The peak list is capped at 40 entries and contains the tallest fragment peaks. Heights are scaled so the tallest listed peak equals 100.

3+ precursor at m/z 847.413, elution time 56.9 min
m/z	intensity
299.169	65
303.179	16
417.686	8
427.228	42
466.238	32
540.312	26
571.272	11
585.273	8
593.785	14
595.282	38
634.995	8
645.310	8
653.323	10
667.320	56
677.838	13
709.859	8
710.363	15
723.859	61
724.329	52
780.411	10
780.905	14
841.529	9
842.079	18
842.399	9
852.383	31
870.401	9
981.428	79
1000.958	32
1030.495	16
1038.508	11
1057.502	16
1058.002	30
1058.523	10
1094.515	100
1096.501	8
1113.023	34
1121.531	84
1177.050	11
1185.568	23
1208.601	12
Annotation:
303.179  y2
466.238  y3
595.282  y4
724.329  y5
852.383  y6
981.428  y7
1094.515  y8
677.838  y10(2+)
870.401  y13(2+)
1000.958  y15(2+)
1057.502  y16(2+)
1121.531  y17(2+)
1185.568  y18(2+)
299.169  b2
427.228  b3
540.312  b4
593.785  b9(2+)
667.320  b10(2+)
723.859  b11(2+)
780.411  b12(2+)
417.686  y6-18(2+)
1113.023  y17-17(2+)
1177.050  y18-17(2+)
585.273  b9-17(2+)
1058.002  y16(2+) iso1
Sequence: (+57.02)-LQQLFNHTM(+15.99)FILEQEEYQR (0.80); else another sequence or form (0.20)
Measured neutral mass: 2539.217 Da

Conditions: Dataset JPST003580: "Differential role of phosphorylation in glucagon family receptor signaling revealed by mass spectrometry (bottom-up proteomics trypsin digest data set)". Sampled organism(s): Homo sapiens. Experimental condition: strain: FreeStyle 293-F; material: cells; treatment: vehicle (DMSO); time: 10 min. The protease here was trypsin.